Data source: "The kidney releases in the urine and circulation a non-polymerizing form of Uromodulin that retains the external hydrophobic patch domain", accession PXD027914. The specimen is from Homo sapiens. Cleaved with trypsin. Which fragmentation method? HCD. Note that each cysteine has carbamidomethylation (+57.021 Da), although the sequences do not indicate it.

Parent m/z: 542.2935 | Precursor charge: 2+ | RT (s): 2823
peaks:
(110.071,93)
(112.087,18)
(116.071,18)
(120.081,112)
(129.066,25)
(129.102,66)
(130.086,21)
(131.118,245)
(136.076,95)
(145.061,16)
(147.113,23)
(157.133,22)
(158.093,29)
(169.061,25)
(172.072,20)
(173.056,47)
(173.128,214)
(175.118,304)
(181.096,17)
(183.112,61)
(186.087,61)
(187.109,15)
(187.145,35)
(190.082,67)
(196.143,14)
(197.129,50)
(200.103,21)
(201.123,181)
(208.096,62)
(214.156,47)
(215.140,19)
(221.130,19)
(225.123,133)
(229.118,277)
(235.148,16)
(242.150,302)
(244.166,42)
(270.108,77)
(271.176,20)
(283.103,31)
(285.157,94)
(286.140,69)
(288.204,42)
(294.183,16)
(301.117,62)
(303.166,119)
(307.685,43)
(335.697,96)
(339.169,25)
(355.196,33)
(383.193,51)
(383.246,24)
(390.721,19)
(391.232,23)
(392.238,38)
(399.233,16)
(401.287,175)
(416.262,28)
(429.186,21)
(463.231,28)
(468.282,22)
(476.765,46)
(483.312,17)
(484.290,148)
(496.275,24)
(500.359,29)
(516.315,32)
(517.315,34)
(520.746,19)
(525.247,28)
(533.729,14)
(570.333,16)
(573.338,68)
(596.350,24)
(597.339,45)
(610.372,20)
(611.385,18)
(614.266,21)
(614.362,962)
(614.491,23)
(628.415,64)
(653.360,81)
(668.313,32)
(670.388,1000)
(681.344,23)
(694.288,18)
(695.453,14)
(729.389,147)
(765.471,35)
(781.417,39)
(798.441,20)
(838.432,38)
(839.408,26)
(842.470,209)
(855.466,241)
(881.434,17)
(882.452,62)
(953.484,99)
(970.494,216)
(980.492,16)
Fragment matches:
immonium R-NH3: 112.09
y1-NH3: 158.09
y1: 175.12
a2: 201.12
b2: 229.12
internal-PGD: 270.11
y2-NH3: 271.18
b3: 286.14
y2: 288.20
y6(2+): 335.70
internal-PGDI: 383.19
y7-H2O(2+): 390.72
y3: 401.29
internal-PGDIL: 496.28
y4: 516.32
y5: 573.34
y6-NH3: 653.36
y6: 670.39
y7-NH3: 781.42
y7: 798.44
y8-NH3: 838.43
y8: 855.47
y9: 970.49
Best match: IDGQPGDILR (0.99)
Mods: none; Elemental formula: C46H78N14O16; Calculated monoisotopic mass: 1082.5720 Da; Precursor mass error: +0.4 ppm; Explained intensity: 39%; Bonds covered: 9 of 9; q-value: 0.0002; From protein: Inter-alpha-trypsin inhibitor heavy chain H5 (ITIH5, Q86UX2); Protein's organism: Homo sapiens; Cleavage: one end was not made by the enzyme; Order not shown by the fragments: none